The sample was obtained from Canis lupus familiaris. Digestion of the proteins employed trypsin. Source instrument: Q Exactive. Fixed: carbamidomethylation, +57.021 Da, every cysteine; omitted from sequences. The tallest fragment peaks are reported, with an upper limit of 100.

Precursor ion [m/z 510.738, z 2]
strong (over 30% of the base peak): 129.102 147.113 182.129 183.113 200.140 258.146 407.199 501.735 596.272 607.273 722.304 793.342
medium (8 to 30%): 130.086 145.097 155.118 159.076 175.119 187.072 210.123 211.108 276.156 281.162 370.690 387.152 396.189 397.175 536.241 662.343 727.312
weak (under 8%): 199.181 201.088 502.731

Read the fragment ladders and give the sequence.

Neutral mass 1019.461 Da (precursor m/z 510.738, 2+).

From a start of water plus a proton (19.018), the y ions read from the C-terminal end:
y1 147.113: +128.095 = K
y2 276.156: +129.043 = E
y3 407.199: +131.043 = M
y4 536.241: +129.042 = E
y5 607.273: +71.032 = A
y6 722.304: +115.031 = D
y7 793.342: +71.038 = A
Step from the last y ion to MH+: 227.13 = a gap that may be A + R, or L/I + N, or Q + V (this step gives no order)

Putting the steps together: [gap 227.13]ADAEMEK. This is not a full sequence.

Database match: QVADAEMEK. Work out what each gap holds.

QV weighs 227.127, for the gap of 227.13.
Whole peptide: calculated 1019.459 Da, measured 1019.461.

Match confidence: 0.99
Marked peaks:
  129.102 y1-18
  130.086 y1-17
  147.113 y1
  159.076 internal-AD-28
  187.072 internal-AD
  200.140 a2
  201.088 internal-AE
  210.123 b2-18
  211.108 b2-17
  258.146 y2-18
  276.156 y2
  281.162 b3-18
  387.152 internal-ADAE
  396.189 b4-18
  397.175 y7^2
  407.199 y3
  501.735 prec-18^2
  536.241 y4
  596.272 b6-18
  607.273 y5
  722.304 y6
  727.312 b7-18
  793.342 y7